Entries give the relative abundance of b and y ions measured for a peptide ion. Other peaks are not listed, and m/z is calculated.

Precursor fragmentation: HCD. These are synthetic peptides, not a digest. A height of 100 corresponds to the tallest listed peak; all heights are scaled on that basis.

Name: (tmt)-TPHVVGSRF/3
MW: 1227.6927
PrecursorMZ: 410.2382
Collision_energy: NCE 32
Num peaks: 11
283.168 41 b3^2
331.218 34 b1
332.703 4 b4^2
401.222 2 y7^2
409.219 2 y3
428.271 6 b2
449.748 1 y8^2
466.241 31 y4
565.309 100 y5
664.378 31 y6
801.437 2 y7

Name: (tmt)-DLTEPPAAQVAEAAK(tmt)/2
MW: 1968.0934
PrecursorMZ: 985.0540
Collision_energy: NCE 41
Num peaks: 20
345.197 100 b1
376.276 41 y1
447.313 27 y2
458.281 44 b2
518.350 30 y3
559.329 47 b3
641.372 8 y11^2
647.393 13 y4
688.371 49 b4
718.430 20 y5
785.424 9 b5
817.498 9 y6
945.557 4 y7
953.514 3 b7
1016.594 4 y8
1024.551 3 b8
1087.631 2 y9
1152.610 2 b9
1184.684 5 y10
1281.736 8 y11

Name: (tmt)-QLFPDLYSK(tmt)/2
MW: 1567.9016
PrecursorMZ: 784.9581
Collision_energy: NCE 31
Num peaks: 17
358.229 50 b1
376.276 12 y1
463.308 22 y2
471.313 57 b2
476.271 3 y6^2
549.805 2 y7^2
618.381 97 b3
626.371 12 y3
739.455 49 y4
830.461 41 b5
854.482 5 y5
943.545 8 b6
951.535 100 y6
1098.603 35 y7
1106.608 8 b7
1193.640 4 b8
1211.687 29 y8

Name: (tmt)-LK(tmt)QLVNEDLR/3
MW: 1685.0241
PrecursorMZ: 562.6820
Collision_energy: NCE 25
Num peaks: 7
288.203 50 y2
471.331 2 b4^2
520.865 2 b5^2
642.408 2 b7^2
699.922 100 b8^2
745.384 1 y6
756.464 2 b9^2

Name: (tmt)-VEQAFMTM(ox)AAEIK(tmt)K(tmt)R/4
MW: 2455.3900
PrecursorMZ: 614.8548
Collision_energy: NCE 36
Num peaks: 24
175.119 21 y1
329.239 11 b1
334.911 7 y4^3
401.604 2 y6^3
425.283 4 y7^3
445.321 2 y3^2
458.281 23 b2
474.295 4 y8^3
501.863 8 y4^2
507.978 7 y9^3
551.658 3 y10^3
566.384 5 y5^2
586.340 52 b3
600.681 4 y11^3
601.903 26 y6^2
637.421 34 y7^2
657.377 100 b4
710.939 9 y8^2
761.463 16 y9^2
804.445 47 b5
826.983 8 y10^2
900.517 3 y11^2
935.486 10 b6
1036.533 2 b7